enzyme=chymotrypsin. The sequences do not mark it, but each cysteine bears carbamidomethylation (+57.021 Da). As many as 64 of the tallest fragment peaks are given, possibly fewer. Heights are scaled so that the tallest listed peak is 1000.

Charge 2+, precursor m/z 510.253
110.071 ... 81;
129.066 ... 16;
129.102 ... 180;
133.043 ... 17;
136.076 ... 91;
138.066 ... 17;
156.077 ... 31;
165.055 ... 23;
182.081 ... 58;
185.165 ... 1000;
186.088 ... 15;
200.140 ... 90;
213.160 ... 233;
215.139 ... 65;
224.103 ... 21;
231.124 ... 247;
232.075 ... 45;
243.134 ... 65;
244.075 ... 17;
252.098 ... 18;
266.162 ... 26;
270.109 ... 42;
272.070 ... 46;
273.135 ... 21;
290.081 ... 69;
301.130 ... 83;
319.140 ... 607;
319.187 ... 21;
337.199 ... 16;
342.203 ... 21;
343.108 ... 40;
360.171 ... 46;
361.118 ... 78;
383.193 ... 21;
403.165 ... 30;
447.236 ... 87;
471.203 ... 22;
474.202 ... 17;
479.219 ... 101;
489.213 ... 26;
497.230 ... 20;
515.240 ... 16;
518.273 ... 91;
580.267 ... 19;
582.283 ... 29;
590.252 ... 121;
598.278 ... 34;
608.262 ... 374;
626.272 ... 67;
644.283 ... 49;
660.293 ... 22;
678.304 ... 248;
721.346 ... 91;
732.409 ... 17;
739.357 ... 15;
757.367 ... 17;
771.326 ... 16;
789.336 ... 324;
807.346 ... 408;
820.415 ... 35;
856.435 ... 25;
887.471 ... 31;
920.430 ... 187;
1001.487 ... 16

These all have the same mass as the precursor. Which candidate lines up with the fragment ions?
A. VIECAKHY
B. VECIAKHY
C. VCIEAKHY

(A)

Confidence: 99%
Marked peaks:
  182.081 y(1)
  319.140 y(2)
  447.236 y(3)
  518.273 y(4)
  678.304 y(5)
  807.346 y(6)
  920.430 y(7)
  213.160 b(2)
  342.203 b(3)
  301.130 y(2)-H2O
  789.336 y(6)-H2O
  820.415 b(7)-H2O
  185.165 a(2)
  200.140 int(AK)
  215.139 int(IE-CO)
  232.075 int(CA)
  243.134 int(IE)
  266.162 int(KH)
  272.070 int(EC-H2O)
  290.081 int(EC)
  337.199 int(AKH)
  343.108 int(ECA-H2O)
  360.171 int(CAK)
  361.118 int(ECA)
  403.165 int(IEC)
  474.202 int(IECA)
  489.213 int(ECAK)
  497.230 int(CAKH)
  110.071 imm H
  133.043 imm C(cam)
  136.076 imm Y